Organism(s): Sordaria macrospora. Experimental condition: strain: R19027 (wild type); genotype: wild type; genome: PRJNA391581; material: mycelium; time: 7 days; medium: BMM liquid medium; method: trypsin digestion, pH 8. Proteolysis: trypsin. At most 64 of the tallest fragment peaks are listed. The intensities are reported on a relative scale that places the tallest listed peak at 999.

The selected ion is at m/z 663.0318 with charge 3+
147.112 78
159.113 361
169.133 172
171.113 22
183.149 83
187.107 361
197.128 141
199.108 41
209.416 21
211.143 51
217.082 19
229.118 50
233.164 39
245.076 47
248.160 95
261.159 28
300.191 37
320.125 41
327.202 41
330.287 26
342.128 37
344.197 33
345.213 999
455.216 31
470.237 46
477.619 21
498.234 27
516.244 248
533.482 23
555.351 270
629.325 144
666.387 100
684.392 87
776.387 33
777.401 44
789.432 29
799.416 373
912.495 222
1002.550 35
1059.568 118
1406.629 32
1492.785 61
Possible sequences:
1) SVLPVFGDLFLDEPIPTK, secure, 99%
Modifications: none; Elemental formula: C95H147N19O27; Calculated mass: 1986.0714 Da; Mass error: +1.1 ppm; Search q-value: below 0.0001; From protein: Mandelate racemase/muconate lactonizing enzyme C-terminal domain-containing protein (SMACR_05851, A0A8S8ZH82)
Peak labels: 147.11 [y1], 159.11 [a2], 169.13 [internal PV-CO], 171.11 [internal PT-CO], 183.15 [internal LP-CO], 187.11 [b2], 197.13 [internal PV], 199.11 [internal PT], 211.14 [internal LP], 217.08 [internal DE-CO], 229.12 [internal DL], 233.16 [internal LF-CO], 245.08 [internal DE], 248.16 [y2], 261.16 [internal LF], 300.19 [b3], 320.13 [internal FGD], 327.20 [y3-H2O], 342.13 [internal DEP], 344.20 [internal PVF], 345.21 [y3], 455.22 [internal LDEP], 516.24 [internal PVFGD], 555.35 [y5], 629.33 [internal PVFGDL], 666.39 [y6-H2O], 684.39 [y6], 799.42 [y7], 912.50 [y8], 1059.57 [y9]